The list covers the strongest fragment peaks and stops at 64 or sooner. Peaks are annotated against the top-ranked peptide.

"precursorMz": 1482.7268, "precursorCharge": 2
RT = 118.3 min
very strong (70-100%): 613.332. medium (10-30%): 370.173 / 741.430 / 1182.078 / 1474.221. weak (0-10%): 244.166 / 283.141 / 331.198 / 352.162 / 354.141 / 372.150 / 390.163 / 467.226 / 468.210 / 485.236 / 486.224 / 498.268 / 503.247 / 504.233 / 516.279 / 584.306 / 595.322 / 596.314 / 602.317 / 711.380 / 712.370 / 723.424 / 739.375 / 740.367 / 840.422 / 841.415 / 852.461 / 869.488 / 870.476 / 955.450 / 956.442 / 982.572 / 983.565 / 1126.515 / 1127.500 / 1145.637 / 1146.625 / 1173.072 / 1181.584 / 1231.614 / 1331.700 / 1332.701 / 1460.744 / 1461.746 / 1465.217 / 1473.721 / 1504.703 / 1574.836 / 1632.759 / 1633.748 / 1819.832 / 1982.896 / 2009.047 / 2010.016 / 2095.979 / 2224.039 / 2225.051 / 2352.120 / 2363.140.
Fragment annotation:
613.33: y6
741.43: y7
1474.22: parent-NH3++
1182.08: y20++
370.17: int PGQS
739.38: b7
955.45: b9
1332.70: y11 iso1
331.20: y3
1473.72: parent-H2O++
595.32: y6-H2O
485.24: b5-H2O
1633.75: b15
244.17: y2
1331.70: y11
2225.05: b19 iso1
982.57: y9
498.27: y5-H2O
840.42: b8
2010.02: y17
516.28: y5
283.14: int PGQ
1145.64: y10
2352.12: b20
354.14: int HTN(+0.98)
503.25: b5
1461.75: y12 iso1
486.22: b5-NH3
852.46: y8-NH3
467.23: int PGQSP
711.38: a7
372.15: b4-H2O
596.31: y6-NH3
390.16: b4
869.49: y8
1173.07: y20-H2O++
602.32: b6
1982.90: b17
1504.70: b14
1460.74: y12
2224.04: b19
2363.14: y20
1819.83: b16
584.31: b6-H2O
2095.98: b18
723.42: y7-H2O
1231.61: y21++
1127.50: b11
Rank 1: SSQSIVHTN(+0.98)GN(+0.98)TYLEWYLQKPGQSPK
Confidence in the match: 0.95
Modified residues: deamidation on N9 and deamidation on N11
Chemical formula: C132H198N34O44
Monoisotopic mass: 2963.4301 Da
Mass error: +3.0 ppm

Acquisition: Proteolysis was carried out with trypsin. Instrument and fragmentation method: Q Exactive HF, HCD.